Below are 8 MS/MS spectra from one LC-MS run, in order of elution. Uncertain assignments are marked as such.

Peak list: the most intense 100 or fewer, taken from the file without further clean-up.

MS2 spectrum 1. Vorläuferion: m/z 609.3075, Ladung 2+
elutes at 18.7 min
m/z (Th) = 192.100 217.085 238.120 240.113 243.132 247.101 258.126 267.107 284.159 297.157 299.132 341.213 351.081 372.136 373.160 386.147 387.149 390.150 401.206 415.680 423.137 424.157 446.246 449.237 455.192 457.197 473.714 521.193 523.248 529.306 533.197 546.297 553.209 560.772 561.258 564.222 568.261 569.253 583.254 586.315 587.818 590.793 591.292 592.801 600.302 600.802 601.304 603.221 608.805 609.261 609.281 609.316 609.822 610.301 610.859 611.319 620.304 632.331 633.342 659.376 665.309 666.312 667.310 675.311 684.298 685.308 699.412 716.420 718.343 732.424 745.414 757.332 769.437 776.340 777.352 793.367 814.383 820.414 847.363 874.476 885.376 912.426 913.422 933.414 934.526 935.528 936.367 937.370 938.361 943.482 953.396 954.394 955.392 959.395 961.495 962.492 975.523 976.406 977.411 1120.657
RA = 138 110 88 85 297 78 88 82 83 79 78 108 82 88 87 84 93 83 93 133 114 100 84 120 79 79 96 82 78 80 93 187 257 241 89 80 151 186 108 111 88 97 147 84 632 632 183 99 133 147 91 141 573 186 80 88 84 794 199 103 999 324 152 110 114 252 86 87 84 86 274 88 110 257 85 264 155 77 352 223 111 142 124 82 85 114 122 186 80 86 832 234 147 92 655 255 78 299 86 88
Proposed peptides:
1) QQSEISAAVER, probability 75%
Identified fragments: [(401.206, "int(EISA)"), (455.192, "b4-H2O"), (568.261, "b5-H2O"), (569.253, "b5-NH3"), (600.302, "prec-H2O++"), (600.802, "prec-NH3++"), (601.304, "prec-NH3++ 13C"), (632.331, "y6"), (745.414, "y7"), (874.476, "y8"), (943.482, "y9-H2O"), (961.495, "y9"), (962.492, "y9 13C")]
Probable second peptide in the scan: TYC(+57.02)QPC(+57.02)FNK (2+, m/z 609.26): b4 553.209, y5 665.309, y6 793.367, y7 953.396

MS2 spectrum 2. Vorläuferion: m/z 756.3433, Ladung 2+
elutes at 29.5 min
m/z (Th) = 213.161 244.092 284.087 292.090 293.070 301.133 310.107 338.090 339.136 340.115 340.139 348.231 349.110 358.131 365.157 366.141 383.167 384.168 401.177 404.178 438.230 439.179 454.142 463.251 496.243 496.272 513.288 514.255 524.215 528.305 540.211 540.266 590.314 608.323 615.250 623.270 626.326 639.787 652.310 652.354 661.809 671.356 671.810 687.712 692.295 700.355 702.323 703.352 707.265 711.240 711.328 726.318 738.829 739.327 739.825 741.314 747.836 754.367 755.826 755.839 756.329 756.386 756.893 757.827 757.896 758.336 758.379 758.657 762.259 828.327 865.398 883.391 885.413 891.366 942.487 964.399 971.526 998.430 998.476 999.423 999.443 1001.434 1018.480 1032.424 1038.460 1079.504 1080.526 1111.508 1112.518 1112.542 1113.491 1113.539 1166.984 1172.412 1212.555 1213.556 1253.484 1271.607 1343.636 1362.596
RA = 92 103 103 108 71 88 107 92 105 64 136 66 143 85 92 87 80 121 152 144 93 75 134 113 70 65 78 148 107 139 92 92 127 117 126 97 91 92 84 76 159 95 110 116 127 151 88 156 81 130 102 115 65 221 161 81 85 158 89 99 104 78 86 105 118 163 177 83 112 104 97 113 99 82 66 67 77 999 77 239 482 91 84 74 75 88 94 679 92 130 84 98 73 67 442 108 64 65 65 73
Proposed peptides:
1) GNQTIDEEYDSIK, probability 85%
Mass error: -4.4 ppm
Bond coverage: 5 of 12
Identified fragments: [(383.167, "b4-H2O"), (401.177, "b4"), (496.243, "b5-H2O"), (514.255, "b5"), (661.809, "y11-H2O++"), (741.314, "b7-NH3"), (747.836, "prec-NH3++"), (754.367, "y6"), (758.336, "b7"), (865.398, "y7-H2O"), (883.391, "y7"), (998.430, "y8"), (1032.424, "b9-H2O"), (1111.508, "y9"), (1112.518, "y9 13C"), (1212.555, "y10"), (1213.556, "y10 13C")]

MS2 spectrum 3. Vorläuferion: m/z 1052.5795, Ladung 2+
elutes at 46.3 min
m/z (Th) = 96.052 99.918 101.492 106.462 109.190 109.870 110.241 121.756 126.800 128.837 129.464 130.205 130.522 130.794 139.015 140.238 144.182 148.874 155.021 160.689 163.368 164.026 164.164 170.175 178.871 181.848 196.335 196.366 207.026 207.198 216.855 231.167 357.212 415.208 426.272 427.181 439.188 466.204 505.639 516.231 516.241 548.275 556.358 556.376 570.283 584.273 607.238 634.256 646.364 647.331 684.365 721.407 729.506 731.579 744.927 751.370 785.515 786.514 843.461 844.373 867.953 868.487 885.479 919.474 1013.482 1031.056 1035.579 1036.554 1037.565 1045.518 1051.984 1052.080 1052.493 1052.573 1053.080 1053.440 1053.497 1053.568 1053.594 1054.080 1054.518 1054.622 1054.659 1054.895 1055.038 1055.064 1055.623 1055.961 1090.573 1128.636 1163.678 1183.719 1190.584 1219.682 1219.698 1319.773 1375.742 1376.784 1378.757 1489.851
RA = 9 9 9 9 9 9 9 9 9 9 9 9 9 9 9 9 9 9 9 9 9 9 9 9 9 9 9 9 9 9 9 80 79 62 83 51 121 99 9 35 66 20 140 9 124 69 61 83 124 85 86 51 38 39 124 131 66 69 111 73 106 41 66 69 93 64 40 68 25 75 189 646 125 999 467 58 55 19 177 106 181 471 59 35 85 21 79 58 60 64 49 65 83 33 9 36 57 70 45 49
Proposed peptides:
1) MARGPGPLGRPRPDTVAMPK, probability 40%
2) ALRAAAGPLARDTLSPEPAAR, probability 15%
Identified fragments for the first candidate: [(570.283, "b6"), (646.364, "y6"), (1052.573, "prec++"), (1053.080, "prec++ 13C"), (1090.573, "b11")]

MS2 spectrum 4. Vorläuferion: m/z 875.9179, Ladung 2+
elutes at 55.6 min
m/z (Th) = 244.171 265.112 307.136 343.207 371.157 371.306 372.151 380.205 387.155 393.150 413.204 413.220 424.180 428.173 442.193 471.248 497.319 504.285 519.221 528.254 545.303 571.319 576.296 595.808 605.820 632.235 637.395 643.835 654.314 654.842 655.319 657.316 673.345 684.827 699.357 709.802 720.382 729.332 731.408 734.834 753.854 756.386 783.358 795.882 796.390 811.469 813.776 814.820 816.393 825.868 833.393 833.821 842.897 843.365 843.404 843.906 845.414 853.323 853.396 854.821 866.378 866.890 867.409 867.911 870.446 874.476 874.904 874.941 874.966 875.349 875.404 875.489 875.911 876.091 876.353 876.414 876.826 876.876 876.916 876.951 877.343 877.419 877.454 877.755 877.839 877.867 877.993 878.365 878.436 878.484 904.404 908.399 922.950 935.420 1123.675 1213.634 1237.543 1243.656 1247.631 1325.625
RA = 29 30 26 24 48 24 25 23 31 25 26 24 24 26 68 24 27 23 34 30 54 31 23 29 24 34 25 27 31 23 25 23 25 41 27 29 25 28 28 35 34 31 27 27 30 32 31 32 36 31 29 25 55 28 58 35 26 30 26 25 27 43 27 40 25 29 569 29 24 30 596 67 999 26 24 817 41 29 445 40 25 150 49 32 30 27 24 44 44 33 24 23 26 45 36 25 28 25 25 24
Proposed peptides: unidentified

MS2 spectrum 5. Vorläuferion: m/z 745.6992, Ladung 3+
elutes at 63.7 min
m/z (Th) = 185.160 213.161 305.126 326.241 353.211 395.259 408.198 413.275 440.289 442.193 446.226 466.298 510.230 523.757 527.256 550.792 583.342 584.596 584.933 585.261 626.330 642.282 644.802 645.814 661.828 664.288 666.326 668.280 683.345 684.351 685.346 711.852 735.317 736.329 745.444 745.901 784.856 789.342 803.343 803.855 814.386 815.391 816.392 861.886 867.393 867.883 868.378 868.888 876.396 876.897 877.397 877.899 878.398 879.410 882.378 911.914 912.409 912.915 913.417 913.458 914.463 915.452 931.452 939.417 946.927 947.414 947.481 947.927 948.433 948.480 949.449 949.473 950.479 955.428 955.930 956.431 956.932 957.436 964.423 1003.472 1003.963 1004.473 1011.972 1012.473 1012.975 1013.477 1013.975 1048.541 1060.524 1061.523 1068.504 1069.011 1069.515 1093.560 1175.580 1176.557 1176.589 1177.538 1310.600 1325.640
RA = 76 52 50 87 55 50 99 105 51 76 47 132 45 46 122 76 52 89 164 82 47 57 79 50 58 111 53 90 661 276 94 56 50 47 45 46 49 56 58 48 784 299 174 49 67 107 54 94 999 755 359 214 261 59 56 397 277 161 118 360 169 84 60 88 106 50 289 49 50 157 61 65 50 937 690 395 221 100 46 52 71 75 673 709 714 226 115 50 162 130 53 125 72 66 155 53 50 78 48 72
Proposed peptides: unassigned

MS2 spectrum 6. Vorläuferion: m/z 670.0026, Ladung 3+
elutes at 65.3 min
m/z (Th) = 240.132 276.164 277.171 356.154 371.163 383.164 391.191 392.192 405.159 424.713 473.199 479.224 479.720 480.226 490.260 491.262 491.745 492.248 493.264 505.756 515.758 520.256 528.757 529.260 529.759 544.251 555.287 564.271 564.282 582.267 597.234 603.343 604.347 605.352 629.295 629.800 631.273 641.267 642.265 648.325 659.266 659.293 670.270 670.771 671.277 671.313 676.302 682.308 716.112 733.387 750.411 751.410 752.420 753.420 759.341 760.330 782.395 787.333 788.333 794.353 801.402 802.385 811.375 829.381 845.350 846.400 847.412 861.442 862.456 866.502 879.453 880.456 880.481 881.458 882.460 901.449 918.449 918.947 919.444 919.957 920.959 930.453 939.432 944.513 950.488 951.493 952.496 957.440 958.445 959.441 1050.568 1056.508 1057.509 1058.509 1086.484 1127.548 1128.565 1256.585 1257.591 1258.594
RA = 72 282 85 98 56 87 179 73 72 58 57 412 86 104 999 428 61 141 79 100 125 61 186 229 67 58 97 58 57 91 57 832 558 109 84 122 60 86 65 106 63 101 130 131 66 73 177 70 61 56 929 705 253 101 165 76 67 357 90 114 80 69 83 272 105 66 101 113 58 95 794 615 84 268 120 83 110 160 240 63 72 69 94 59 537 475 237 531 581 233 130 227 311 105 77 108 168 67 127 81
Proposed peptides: unidentified
Part of the spectrum fits: GLSEGHTFQVAEFIVDTR (3+, m/z 669.33): y3 391.191, y4 490.260, y5 603.343, y6 750.411, b8 829.381, y7 879.453, y8 950.488, b9 957.440, b10 1056.508, b11 1127.548, b12 1256.585

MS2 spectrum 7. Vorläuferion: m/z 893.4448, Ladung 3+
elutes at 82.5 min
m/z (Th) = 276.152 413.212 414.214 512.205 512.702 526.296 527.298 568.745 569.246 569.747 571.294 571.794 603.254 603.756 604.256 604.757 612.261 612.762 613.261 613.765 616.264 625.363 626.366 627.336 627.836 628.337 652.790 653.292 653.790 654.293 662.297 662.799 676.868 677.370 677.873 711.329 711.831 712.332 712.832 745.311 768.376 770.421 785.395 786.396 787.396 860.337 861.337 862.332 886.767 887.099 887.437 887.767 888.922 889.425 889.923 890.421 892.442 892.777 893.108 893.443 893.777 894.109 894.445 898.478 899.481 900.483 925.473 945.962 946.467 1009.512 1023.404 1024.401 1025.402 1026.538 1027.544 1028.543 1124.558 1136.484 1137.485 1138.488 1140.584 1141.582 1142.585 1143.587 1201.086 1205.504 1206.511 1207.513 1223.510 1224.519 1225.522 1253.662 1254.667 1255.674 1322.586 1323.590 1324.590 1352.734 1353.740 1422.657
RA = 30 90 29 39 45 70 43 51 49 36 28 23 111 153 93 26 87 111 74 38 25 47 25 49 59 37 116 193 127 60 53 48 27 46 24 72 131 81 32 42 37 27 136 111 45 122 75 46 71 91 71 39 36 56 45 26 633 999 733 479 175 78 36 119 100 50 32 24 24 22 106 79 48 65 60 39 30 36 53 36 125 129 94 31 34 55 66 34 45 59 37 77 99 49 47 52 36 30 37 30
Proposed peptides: unknown
Part of the spectrum fits: RMPC(+57.02)AEDYLSVVLNQLC(+57.02)VLHEK (3+, m/z 892.11): y3 413.212, y4 526.296, y5 625.363, b6 745.311, y6 785.395, b7 860.337, y7 898.478, b8 1023.404, y8 1026.538, b9 1136.484, y9 1140.584, b10 1223.510, y10 1253.662, b11 1322.586, y11 1352.734

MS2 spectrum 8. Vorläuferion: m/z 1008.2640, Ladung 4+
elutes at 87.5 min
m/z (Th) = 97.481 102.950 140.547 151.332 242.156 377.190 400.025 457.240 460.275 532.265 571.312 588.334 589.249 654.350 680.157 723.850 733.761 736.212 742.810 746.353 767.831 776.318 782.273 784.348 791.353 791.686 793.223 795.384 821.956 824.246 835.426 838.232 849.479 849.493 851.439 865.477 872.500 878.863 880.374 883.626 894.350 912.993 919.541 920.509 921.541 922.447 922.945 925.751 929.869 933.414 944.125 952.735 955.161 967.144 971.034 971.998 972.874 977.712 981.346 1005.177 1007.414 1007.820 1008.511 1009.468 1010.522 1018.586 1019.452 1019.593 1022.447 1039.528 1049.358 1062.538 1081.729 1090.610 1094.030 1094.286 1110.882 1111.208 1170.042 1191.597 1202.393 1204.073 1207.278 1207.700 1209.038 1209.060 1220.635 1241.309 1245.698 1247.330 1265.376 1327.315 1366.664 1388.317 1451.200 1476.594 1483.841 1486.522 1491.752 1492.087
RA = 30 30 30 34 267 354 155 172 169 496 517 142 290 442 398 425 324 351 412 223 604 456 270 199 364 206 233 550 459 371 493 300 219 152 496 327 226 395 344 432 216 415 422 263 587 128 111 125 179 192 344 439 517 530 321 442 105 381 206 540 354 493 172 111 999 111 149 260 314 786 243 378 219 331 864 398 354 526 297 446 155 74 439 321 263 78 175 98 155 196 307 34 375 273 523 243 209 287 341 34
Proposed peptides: not identified

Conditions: Sample species: Homo sapiens. Proteomic and phosphoproteomic profiling of esophagogastric junction adenocarcinoma tumors and paired normal adjacent tissues from patients. The design supports tumor versus normal adjacent tissue comparisons and comparison of proteomic subtypes among tumors. The sample: material: esophagogastric junction tissue. Cleavage enzyme: trypsin. The instrument was autoflex.